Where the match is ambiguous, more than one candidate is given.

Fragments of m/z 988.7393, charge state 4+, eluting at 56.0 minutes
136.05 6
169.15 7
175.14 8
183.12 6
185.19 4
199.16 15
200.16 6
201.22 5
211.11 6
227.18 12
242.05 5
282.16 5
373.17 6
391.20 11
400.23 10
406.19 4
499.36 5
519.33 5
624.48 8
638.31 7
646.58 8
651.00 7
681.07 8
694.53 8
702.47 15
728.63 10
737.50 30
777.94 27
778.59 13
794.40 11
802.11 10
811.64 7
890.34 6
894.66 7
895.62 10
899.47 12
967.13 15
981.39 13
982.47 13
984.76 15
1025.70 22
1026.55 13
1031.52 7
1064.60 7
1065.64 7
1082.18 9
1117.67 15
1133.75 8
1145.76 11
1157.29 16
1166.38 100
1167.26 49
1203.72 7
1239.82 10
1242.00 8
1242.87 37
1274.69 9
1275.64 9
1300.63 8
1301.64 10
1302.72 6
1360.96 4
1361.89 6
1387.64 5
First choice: LLYEIQNRDEQAFPALSSSSVSQSPSQNSNACVPRK with an M+1 precursor
Chance of being right: 0.65
Other candidates: LLYEIQN(+0.98)RDEQAFPALSSSSVSQSPSQNSNACVPRK (0.05); LLYEIQ(+0.98)NRDEQAFPALSSSSVSQSPSQNSNACVPRK (0.05); LLYEIQNRDEQAFPALSSSSVSQ(+0.98)SPSQNSNACVPRK (0.05)
Measured neutral mass: 3950.928 Da (M+1 peak)
Fragment ions for the first candidate:
* 136.05 = immonium Y
* 199.16 = a2
* 227.18 = b2
* 400.23 = y3
* 499.36 = y4
* 519.33 = b4
* 651.00 = y12++
* 694.53 = y13++
* 737.50 = b12++
* 777.94 = y23+++
* 802.11 = y15++ or b13-H2O++
* 1025.70 = y20++
* 1064.60 = y30+++
* 1082.18 = y21++ or b19++
* 1117.67 = y22++ or a9
* 1145.76 = b9
* 1157.29 = y23-H2O++
* 1166.38 = y23++
* 1203.72 = y11
* 1239.82 = y24++
* 1274.69 = b10
* 1300.63 = y12
* 1387.64 = y13

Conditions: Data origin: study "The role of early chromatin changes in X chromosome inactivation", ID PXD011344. The sample under study is from Mus musculus. Recorded for this sample: strain: TX1072 female embryonic stem cell line or derived clone; material: embryonic stem cell nuclear extract; extract: anti-FLAG immunoprecipitation, on-bead digest. Digestion was done with trypsin. For these measurements the instrument was Orbitrap Fusion and fragmentation was done by HCD. Expect fragment mass errors of up to 0.5 m/z.